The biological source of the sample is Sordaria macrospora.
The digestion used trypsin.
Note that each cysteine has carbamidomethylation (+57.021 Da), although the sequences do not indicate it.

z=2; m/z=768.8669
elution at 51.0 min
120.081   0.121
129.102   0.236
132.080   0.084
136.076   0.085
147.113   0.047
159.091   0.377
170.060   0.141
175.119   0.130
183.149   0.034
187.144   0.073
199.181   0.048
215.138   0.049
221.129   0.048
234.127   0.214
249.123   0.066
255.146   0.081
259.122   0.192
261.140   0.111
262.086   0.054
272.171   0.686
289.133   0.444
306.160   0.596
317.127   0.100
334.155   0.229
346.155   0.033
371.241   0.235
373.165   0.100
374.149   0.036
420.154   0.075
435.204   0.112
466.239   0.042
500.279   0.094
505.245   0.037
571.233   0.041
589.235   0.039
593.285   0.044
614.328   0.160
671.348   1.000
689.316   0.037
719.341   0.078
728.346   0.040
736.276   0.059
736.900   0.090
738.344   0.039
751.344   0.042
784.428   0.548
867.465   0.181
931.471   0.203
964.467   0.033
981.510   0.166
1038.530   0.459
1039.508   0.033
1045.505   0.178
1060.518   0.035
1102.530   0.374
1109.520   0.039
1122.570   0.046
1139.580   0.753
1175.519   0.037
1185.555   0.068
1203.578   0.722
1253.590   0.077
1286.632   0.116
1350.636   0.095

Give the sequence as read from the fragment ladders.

Precursor at m/z 768.8669 and 2+, hence neutral mass 1535.719 Da.

y ions in order from the C-terminus, measured from water plus a proton (19.018):
y1 175.119: +156.101 = R
y2 272.171: +97.052 = P
y3 371.241: +99.070 = V
y4 500.279: +129.038 = E
y5 614.328: +114.049 = N
y6 671.348: +57.020 = G
y7 784.428: +113.080 = L/I
y8 931.471: +147.043 = M(+15.99)
y9 1045.505: +114.034 = N
y10 1102.530: +57.025 = G
y11 1203.578: +101.048 = T
y12 1350.636: +147.058 = F
Whole peptide (MH+) minus the last y ion: 186.09 = W

b ions read from the N-terminal end; the starting point is a proton (1.007):
b2 334.155: +333.148 = possibly F + W
b3 435.204: +101.049 = T

Calculated mass 1535.719 Da; matched peptide WFTGNM[+15.9949]IGNEVPR. Caveat: nothing in these steps tells L from I.

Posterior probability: 99%
Peaks accounted for: 671.348: y6, 1139.580: y11-CH4SO, 1203.578: y11, 272.171: y2, 306.160: a2, 784.428: y7, 1038.530: y10-CH4SO, 159.091: W immonium, 1102.530: y10, 371.241: y3, 334.155: b2, 931.471: y8, 867.465: y8-CH4SO, 1045.505: y9, 981.510: y9-CH4SO, 614.328: y5, 175.119: y1, 120.081: F immonium, 435.204: b3, 1350.636: y12, 500.279: y4, 255.146: y2-NH3, 420.154: internal TGNM[+15.9949], 1185.555: y11-H2O, 249.123: internal FT, 736.276: b6-NH3, 262.086: internal NM[+15.9949], 221.129: internal FT-CO, 593.285: y11-H2O^2, 466.239: y8^2, 589.235: b5-NH3